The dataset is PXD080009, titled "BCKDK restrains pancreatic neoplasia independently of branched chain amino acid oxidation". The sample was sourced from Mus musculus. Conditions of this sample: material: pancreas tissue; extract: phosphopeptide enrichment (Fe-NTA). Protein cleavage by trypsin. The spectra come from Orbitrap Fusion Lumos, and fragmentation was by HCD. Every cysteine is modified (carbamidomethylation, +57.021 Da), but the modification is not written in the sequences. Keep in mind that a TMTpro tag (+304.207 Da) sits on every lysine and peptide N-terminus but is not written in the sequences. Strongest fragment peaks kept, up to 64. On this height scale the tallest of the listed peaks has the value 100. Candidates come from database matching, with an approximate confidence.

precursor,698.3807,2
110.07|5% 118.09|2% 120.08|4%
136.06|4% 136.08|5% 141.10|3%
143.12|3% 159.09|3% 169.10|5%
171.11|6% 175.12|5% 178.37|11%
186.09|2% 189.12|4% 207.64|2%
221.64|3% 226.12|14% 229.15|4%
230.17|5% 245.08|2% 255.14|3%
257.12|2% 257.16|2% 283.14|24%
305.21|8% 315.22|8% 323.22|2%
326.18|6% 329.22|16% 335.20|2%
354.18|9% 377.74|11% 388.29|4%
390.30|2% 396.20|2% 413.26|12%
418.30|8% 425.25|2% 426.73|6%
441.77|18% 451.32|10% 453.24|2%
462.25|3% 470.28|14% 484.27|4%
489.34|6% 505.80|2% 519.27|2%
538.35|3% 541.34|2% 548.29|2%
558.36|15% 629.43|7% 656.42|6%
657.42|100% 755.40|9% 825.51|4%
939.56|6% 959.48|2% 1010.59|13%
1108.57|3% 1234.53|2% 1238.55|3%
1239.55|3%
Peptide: LAS[+79.9663]VPAGGAVAV, 0.99
Modified residues: phosphorylation on S3; Molecular formula: C53[13C]7H104N13[15N]2O20P; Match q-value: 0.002; Termini: one end was not made by the enzyme; Residues whose order the peaks leave open: S3-V4, P5-A9
Ions assigned:
b4-H3PO4: 657.42
internal PAGG: 283.14
b3-H3PO4: 558.36
internal PAG: 226.12
b9-H3PO4: 1010.59
b4: 755.40
internal PAGGA: 354.18
b1: 418.30
cleaved tag: 305.21
b2: 489.34
b8-H3PO4: 939.56
y2-H2O: 171.11
y2: 189.12
b6-H3PO4: 825.51
b9: 1108.57
internal PAGGAV: 453.24
a1: 390.30
internal AGG: 186.09
internal AGGA: 257.12
y1: 118.09